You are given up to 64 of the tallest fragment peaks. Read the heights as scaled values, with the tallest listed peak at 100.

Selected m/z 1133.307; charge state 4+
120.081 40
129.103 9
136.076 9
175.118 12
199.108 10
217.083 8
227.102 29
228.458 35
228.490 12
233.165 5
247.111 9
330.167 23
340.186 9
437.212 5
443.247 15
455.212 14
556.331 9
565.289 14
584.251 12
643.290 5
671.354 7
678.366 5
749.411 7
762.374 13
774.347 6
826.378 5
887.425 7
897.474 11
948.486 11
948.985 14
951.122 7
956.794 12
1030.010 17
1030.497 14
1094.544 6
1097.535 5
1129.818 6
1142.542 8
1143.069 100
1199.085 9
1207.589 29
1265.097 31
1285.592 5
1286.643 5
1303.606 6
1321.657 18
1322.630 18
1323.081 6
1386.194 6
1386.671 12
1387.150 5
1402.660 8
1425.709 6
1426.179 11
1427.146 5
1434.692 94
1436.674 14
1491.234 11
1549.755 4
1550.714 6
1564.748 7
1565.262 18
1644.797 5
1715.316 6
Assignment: TDLLLDSESQGSGVFLPELDEPEYCNAQNTALWELHALRR (90%)
PTMs: none
Calculated monoisotopic mass: 4529.1809 Da
Backbone bonds with an ion: 18 of 39
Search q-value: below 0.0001
Protein: Nucleolar complex protein 3 homolog (NOC3L, Q8WTT2)
Protein positions: 659-698
Measured neutral mass: 4529.199 Da
Order not fixed by the main ion series: T1-D2, S7-E8, S9-G13, P17-E18, C25-R39
Peak identities:
175.118  y(1) +R
948.486  y(16)^2
1030.010  y(17)^2 +Y
1094.544  y(18)^2 +E
1143.069  y(19)^2 +P
762.374  y(19)^3
1207.589  y(20)^2 +E
1265.097  y(21)^2 +D
1321.657  y(22)^2 +L
1434.692  y(24)^2 +PE
956.794  y(24)^3
1491.234  y(25)^2 +L
1564.748  y(26)^2 +F
217.083  b(2) +TD
330.167  b(3) +L
443.247  b(4) +L
556.331  b(5) +L
671.354  b(6) +D
887.425  b(8) +SE
1303.606  b(13)
1402.660  b(14) +V
1549.755  b(15) +F
1199.085  y(20)-17^2
1425.709  y(24)-18^2
1426.179  y(24)-17^2
1142.542  b(11)-17
1285.592  b(13)-18
1644.797  b(16)-18
199.108  internal-PE-28
227.102  internal-PE
340.186  internal-LPE
455.212  internal-PELD
120.081  Imm-F
136.076  Imm-Y
948.985  y(16)^2 M+1
1565.262  y(26)^2 M+1

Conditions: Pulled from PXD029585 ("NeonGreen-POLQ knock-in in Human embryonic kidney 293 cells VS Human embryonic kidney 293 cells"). This sample is of Homo sapiens origin. The sample: strain: HEK-293T; material: nuclear extract; extract: mNeonGreen-Trap immunoprecipitation. The protease used was trypsin. Instrument: Orbitrap Exploris 480, HCD.